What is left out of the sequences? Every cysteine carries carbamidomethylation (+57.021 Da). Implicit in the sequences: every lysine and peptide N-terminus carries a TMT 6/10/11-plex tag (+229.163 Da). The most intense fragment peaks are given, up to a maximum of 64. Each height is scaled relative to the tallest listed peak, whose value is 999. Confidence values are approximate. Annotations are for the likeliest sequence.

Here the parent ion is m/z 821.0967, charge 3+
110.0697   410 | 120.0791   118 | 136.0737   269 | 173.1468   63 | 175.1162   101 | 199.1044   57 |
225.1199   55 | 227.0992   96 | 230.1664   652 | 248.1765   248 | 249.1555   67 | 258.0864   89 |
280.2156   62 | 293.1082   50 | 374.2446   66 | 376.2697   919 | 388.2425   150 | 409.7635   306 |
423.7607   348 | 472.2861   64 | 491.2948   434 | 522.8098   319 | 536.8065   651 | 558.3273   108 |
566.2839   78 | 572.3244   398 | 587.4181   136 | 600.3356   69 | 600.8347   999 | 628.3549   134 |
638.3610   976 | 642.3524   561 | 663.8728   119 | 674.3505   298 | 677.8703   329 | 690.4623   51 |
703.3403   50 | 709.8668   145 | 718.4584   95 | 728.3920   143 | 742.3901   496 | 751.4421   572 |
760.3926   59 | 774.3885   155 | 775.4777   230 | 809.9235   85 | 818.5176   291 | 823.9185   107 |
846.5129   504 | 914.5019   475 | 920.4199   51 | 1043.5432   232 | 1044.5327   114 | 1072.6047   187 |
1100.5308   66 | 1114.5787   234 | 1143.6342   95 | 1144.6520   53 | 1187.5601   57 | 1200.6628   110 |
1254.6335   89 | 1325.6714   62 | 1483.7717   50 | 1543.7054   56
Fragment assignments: y1 at 376.27; y2 at 491.29; y3 at 638.36; y4 at 751.44; y5 at 914.50; y6 at 1043.54; y7 at 1114.58; b1 at 587.42; b2 at 718.46; b3 at 775.48; b3^2+ at 388.24; b4 at 846.51; b4^2+ at 423.76; b5^2+ at 472.29; b6 at 1072.60; b6^2+ at 536.81; b7 at 1143.63; b7^2+ at 572.32; b8 at 1200.66; b8^2+ at 600.83; b9^2+ at 674.35; b10^2+ at 709.87; b11^2+ at 774.39; y9-CH4SO at 1254.63; y10-CH4SO at 1325.67; b11-CH4SO at 1483.77; a2 at 690.46; a4 at 818.52; internal-PE-CO at 199.10; internal-PE at 227.10; internal-EY at 293.11; imm F at 120.08; imm Y at 136.07; tag ion at 230.17
Possible identities:
- KMGAPEAGM(+15.99)AEYLFDK (0.99)
PTMs: oxidation on M9
Precursor mass error: -12.9 ppm
Bond coverage: 15 of 15
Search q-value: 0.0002
Protein's organism: Mus musculus

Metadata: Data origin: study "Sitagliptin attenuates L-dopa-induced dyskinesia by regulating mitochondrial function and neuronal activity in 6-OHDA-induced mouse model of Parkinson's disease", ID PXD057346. Origin (species): Mus musculus. Recorded for this sample: run type: fraction series; material: striatum; mixed conditions: vehicle + L-dopa and sitagliptin + L-dopa; fraction: fraction 09. Enzyme: trypsin. MS/MS on Orbitrap Exploris 240, fragmentation by HCD.